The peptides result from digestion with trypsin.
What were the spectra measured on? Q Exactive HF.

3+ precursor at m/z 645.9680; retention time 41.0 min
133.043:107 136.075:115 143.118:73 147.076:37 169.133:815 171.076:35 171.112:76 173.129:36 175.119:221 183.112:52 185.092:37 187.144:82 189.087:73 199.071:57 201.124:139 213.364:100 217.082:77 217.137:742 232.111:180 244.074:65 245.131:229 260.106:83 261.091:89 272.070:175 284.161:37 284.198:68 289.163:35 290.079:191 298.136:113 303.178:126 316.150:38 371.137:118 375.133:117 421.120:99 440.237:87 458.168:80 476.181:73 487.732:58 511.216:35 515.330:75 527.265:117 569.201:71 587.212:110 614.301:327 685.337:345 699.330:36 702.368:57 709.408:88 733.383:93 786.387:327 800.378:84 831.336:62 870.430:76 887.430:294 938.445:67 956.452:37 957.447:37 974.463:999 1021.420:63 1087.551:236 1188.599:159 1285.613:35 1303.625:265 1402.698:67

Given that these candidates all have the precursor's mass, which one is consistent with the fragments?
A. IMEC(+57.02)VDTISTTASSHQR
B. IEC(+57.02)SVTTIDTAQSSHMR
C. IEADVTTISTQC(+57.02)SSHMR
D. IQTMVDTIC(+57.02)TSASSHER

Answer: A
Count the b and y ions that match: 15 for A, 1 for B, 1 for C and 1 for D.

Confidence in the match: 99%
Explained peaks:
133.043,imm C(cam)
171.076,int(ST-H2O)
173.129,int(IS-CO)
175.119,y1
183.112,int(IS-H2O)
189.087,int(ST)
199.071,int(DT-H2O)
201.124,int(IS)
217.082,int(DT)
217.137,a2
232.111,int(C(+57.02)V-CO)
245.131,b2
260.106,int(C(+57.02)V)
261.091,int(ME)
272.070,int(EC(+57.02)-H2O)
290.079,int(EC(+57.02))
303.178,y2
316.150,int(VDT)
375.133,int(C(+57.02)VD)
421.120,int(MEC(+57.02))
440.237,y3
476.181,int(C(+57.02)VDT)
487.732,y9²⁺
527.265,y4
614.301,y5
685.337,y6
786.387,y7
831.336,b7-H2O
887.430,y8
956.452,y9-H2O
957.447,y9-NH3
974.463,y9
1087.551,y10
1188.599,y11
1285.613,y12-H2O
1303.625,y12
1402.698,y13